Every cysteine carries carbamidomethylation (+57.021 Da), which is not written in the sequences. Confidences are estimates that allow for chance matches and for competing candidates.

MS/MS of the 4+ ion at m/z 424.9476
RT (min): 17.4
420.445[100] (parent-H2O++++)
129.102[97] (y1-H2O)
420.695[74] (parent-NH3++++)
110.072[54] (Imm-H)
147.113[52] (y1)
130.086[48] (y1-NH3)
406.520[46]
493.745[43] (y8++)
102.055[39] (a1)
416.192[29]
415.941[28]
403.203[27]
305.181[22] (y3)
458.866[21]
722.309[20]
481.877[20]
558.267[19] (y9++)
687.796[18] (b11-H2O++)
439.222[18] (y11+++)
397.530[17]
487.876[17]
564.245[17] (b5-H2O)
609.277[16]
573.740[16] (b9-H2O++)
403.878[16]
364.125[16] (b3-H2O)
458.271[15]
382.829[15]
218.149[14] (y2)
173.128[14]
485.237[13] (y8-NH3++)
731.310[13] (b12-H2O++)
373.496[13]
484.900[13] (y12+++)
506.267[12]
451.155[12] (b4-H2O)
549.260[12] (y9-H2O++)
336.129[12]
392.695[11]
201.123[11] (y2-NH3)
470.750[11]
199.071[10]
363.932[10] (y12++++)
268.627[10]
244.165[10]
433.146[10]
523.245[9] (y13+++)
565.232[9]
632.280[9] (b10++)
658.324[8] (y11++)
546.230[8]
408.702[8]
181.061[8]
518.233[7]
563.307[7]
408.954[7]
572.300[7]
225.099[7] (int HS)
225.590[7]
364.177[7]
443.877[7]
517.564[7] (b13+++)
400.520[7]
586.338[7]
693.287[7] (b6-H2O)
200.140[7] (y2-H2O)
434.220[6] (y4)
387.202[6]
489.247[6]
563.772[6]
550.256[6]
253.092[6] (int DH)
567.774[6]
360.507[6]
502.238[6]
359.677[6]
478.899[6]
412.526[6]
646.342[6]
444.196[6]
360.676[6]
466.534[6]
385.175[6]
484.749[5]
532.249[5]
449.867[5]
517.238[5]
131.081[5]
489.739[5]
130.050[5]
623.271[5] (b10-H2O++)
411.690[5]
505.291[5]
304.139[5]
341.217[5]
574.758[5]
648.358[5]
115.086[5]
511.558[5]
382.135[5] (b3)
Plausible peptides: {"EDHSLEHRCVESAK": "99%"}
Theoretical neutral mass: 1695.7635 Da | Explained intensity: 55% | Backbone bonds with an ion: 9 of 13 | Species: Homo sapiens | Order not fixed by the main ion series: S4-L5, H7-V10

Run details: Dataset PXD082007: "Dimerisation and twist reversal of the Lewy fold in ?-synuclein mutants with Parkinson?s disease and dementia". Organism of origin: Homo sapiens. Conditions of this sample: material: brain; extract: sarkosyl-insoluble fraction; method: label-free LC-MS/MS, Q Exactive Plus. The protein sample was treated with trypsin for digestion. Fragmentation mode: HCD.